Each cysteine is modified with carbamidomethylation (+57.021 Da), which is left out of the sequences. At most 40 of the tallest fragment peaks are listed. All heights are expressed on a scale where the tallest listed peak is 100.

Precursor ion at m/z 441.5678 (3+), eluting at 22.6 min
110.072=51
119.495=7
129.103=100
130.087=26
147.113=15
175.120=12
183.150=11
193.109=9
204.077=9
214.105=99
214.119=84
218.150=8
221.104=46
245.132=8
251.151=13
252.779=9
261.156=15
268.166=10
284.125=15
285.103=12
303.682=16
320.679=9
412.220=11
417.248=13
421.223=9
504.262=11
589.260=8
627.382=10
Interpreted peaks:
129.103	y1-H2O
110.072	imm. H
221.104	b2-CH4SO
130.087	y1-NH3
284.125	int(PGE)
261.156	y2
147.113	y1
417.248	y4
285.103	b2
412.220	int(PGEK)
627.382	y6
268.166	int(PLG)
Best candidate: M(ox)HPGEKPLGVNK, probability 0.90
Mods: oxidation on M1 | Monoisotopic mass: 1321.6813 Da | Explained intensity: 50% | Bond coverage: 5 of 11 | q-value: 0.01 | Protein: Zinc finger and BTB domain-containing protein 21 (ZBTB21, Q9ULJ3) | Location: 691-702 | Order not shown by the fragments: M1-H2, P3-K6, P7-L8, G9-V10

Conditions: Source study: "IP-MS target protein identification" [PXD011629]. Experimental condition: material: SDS-PAGE gel band of immunoprecipitate; treatment: immunoprecipitation with monoclonal antibody; extract: antibody pull-down, in-gel digest. Digest: trypsin. Fragment ions were generated by HCD.